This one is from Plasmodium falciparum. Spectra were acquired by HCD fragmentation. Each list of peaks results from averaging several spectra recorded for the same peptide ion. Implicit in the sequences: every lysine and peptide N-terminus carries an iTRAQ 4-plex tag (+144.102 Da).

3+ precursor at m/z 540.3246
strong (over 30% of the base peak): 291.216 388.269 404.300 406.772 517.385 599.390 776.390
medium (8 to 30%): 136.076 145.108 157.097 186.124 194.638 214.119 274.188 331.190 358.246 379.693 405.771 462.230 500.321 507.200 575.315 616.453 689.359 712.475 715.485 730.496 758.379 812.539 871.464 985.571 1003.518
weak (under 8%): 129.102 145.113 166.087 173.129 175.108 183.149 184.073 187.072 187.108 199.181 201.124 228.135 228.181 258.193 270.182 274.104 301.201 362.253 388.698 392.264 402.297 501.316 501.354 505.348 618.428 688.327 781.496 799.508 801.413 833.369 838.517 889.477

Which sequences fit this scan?
WMINSLNVILK
Estimated confidence: firm, 99%

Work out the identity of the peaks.
291.216 y1
404.300 y2
517.385 y3
616.453 y4
730.496 y5
331.190 b1
462.230 b2
575.315 b3
689.359 b4
776.390 b5
889.477 b6
1003.518 b7
274.188 y1-NH3
758.379 b5-H2O
871.464 b6-H2O
173.129 int. SL-CO
186.124 int. NV-CO
201.124 int. SL
214.119 int. NV
228.135 int. IN
145.108 intact tag

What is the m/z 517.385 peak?
The peak at m/z 517.385 comes from y3, that is, the last 3 residues (ILK), charge 1+.

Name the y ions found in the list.
y1, y2, y3, y4 and y5.

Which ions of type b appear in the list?
b1, b2, b3, b4, b5, b6 and b7.